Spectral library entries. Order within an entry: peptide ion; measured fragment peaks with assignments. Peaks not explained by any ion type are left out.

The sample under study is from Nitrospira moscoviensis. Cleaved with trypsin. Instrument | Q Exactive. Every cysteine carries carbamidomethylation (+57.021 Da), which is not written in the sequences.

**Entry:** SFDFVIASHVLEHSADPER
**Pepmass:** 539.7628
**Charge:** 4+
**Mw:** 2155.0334
# M/Z | abundance | ion
175.118 | 24 | y1
185.127 | 5 | int IA
185.164 | 10 | int VI-CO
207.112 | 100 | a2
209.138 | 4 | int HV-CO
213.158 | 5 | int VI
217.096 | 4 | b2-H2O
225.097 | 8 | int SH
235.106 | 56 | b2
237.133 | 4 | int HV
263.101 | 35 | int FD
296.135 | 9 | int ASH
350.133 | 7 | b3
362.169 | 11 | int DFV
401.212 | 65 | y3
409.218 | 6 | int IASH
587.275 | 4 | y5
674.306 | 12 | y6
688.830 | 7 | y12²⁺
724.347 | 6 | y13²⁺
724.852 | 8 | y13²⁺+i
780.888 | 7 | y14²⁺
811.361 | 9 | y7
940.403 | 7 | y8
1053.490 | 15 | y9
ID confidence: very high

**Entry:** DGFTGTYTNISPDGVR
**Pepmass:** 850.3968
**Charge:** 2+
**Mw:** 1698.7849
# M/Z | abundance | ion
120.080 | 100 | F immonium
136.075 | 19 | Y immonium
175.118 | 24 | y1
320.121 | 14 | b3
331.207 | 77 | y3
543.285 | 32 | y5
630.317 | 61 | y6
743.404 | 16 | y7
857.445 | 30 | y8
958.490 | 30 | y9
1121.557 | 40 | y10
1279.620 | 34 | y12
1380.663 | 19 | y13
ID confidence: very high

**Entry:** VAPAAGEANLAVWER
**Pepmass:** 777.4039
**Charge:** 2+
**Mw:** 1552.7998
# M/Z | abundance | ion
141.102 | 70 | int AP-CO
143.117 | 22 | a2
169.096 | 100 | int AP
171.111 | 16 | b2
175.118 | 33 | y1
240.133 | 52 | int APA
268.164 | 14 | b3
297.154 | 10 | int PAAG
339.206 | 14 | b4
473.210 | 10 | y3-NH3
490.241 | 25 | y3
589.309 | 18 | y4
660.345 | 45 | y5
692.348 | 18 | y13²⁺
773.426 | 15 | y6
887.466 | 20 | y7
958.509 | 34 | y8
1087.545 | 16 | y9
1144.568 | 62 | y10
1215.610 | 71 | y11
1286.652 | 29 | y12
ID confidence: very high